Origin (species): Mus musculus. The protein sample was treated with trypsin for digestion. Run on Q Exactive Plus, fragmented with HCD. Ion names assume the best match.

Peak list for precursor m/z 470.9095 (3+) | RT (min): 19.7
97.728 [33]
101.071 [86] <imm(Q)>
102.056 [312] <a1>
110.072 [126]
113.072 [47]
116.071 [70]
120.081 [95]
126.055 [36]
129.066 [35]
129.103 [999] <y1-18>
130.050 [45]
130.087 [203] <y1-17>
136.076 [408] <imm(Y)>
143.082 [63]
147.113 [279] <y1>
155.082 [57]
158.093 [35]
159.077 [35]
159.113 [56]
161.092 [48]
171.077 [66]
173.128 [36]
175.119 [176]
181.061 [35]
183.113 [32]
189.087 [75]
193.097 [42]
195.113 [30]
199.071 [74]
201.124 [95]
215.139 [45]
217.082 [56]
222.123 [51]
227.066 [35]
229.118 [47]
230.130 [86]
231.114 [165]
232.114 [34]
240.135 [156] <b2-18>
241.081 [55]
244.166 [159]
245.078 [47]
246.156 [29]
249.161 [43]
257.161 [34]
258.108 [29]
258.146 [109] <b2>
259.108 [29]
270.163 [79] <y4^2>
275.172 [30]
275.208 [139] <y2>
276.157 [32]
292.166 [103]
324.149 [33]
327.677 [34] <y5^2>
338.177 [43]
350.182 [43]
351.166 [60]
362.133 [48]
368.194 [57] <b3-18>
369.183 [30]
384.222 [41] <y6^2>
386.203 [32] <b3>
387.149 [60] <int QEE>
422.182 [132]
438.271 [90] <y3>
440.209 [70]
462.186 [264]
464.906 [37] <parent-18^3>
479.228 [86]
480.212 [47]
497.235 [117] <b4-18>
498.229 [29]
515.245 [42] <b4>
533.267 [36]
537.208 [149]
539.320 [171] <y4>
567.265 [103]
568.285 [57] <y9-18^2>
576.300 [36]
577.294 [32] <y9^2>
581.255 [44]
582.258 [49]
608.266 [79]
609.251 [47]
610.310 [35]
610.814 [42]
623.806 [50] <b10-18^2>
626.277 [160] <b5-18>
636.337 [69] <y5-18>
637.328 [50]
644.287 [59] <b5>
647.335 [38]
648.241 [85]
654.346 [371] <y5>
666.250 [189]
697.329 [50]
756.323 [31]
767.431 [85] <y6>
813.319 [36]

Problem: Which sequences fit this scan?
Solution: EKQEEIDTYKK
Assignment confidence: 0.99

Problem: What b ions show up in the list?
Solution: b2, b3, b4 and b5.

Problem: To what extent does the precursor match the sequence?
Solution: +2.0 ppm, based on a calculated m/z of 470.9086.

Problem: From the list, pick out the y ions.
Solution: y1, y2, y3, y4, y5, y6 and y9.